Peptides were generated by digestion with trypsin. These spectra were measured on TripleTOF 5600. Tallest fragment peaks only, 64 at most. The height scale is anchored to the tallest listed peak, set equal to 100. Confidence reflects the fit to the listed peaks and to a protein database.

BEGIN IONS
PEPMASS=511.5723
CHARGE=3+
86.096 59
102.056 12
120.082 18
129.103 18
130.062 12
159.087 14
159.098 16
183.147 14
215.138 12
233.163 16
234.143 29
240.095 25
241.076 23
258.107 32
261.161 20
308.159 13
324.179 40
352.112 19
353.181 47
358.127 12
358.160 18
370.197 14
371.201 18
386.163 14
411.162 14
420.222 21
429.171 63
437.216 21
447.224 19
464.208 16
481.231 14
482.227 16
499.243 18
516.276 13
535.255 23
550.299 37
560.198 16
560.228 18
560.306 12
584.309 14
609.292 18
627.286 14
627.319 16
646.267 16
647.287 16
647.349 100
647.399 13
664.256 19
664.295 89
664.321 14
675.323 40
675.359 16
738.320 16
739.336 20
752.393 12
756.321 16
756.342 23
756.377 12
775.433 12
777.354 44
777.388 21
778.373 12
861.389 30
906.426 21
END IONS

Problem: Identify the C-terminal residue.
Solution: K (lysine).

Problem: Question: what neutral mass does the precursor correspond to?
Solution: Using (m/z − 1.00728) × 3, the mass is 1531.695 Da.

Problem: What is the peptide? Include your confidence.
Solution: EQLQQEIEDWSK (0.99)

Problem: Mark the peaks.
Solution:
y2+	234.143
y3+	420.222
y4+	535.255
y5+	664.295
y6+	777.388
y7+	906.426
b2+	258.107
b4+	499.243
b5+	627.319
b6+	756.342
y1-H2O+	129.103
b2-H2O+	240.095
b3-H2O+	353.181
b4-H2O+	481.231
b4-NH3+	482.227
b5-H2O+	609.292
b6-NH3+	739.336
a1+	102.056
int. IED	358.160
immonium L/I	86.096

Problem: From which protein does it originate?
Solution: Transport and Golgi organization protein 1 homolog (MIA3, Q5JRA6), residues 1361 to 1372.

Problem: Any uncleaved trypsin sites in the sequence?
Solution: There are none.

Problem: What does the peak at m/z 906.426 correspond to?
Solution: The peak at m/z 906.426 belongs to y7+, i.e. the last 7 residues (EIEDWSK), charge 1+.

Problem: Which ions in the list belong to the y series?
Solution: y2, y3, y4, y5, y6 and y7.